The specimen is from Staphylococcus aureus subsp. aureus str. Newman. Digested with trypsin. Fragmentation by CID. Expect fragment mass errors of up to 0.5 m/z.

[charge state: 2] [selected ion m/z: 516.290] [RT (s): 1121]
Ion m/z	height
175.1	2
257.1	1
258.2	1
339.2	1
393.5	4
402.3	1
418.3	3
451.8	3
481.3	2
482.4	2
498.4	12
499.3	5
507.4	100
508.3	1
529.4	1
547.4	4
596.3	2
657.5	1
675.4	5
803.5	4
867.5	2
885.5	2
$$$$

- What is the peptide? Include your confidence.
  1. EVQKETGIK | 99%

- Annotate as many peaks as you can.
  b3-H2O: 339.2
y4: 418.3
y8²⁺: 451.8
p-H2O²⁺: 507.4
y5: 547.4
y6: 675.4
y7: 803.5
b8-H2O: 867.5
b8: 885.5

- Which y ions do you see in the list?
  y4, y5, y6, y7 and y8.